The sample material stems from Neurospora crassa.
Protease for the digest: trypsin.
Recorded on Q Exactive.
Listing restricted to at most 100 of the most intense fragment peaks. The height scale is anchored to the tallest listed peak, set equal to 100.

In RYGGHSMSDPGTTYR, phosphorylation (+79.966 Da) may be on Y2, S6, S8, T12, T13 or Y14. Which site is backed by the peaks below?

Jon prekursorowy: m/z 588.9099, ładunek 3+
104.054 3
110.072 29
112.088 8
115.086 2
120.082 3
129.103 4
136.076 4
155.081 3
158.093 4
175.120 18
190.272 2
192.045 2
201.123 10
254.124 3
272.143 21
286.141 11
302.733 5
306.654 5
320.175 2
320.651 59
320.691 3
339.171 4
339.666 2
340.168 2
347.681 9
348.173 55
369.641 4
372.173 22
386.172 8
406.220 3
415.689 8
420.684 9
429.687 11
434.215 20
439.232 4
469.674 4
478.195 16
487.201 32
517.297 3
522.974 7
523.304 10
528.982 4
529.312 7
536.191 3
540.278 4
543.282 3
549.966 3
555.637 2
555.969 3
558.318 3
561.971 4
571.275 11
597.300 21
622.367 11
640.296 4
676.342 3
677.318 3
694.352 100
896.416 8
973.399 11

Placement on S6 fits b6++ at 369.641 and y8 at 896.416; placement on S8 does not. S6 fits b5++ at 286.141, b4 at 434.215 and b5 at 571.275; the alternative, Y2, fails to. Ion(s) y6++ at 347.681, y5 at 597.300 and y6 at 694.352: match for S6, no match for T12. The modified residue is S6: RYGGHS[+79.9663]MSDPGTTYR.

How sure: very strong, 99%
Fragment matches:
| m/z | ion |
|---|---|
| 175.120 | y1 |
| 439.232 | y3 |
| 540.278 | y4 |
| 597.300 | y5 |
| 694.352 | y6 |
| 347.681 | y6++ |
| 896.416 | y8 |
| 320.175 | b2 |
| 434.215 | b4 |
| 571.275 | b5 |
| 286.141 | b5++ |
| 369.641 | b6++ |
| 536.191 | b9++ |
| 158.093 | y1-NH3 |
| 676.342 | y6-H2O |
| 339.171 | y6-NH3++ |
| 640.296 | b6-H3PO4 |
| 320.651 | b6-H3PO4++ |
| 386.172 | b7-H3PO4++ |
| 429.687 | b8-H3PO4++ |
| 469.674 | b8-H2O++ |
| 973.399 | b9-H3PO4 |
| 487.201 | b9-H3PO4++ |
| 406.220 | a4 |
| 543.282 | a5 |
| 155.081 | internal-PG |
| 104.054 | imm(M) |
| 110.072 | imm(H) |
| 112.088 | imm(R-NH3) |
| 136.076 | imm(Y) |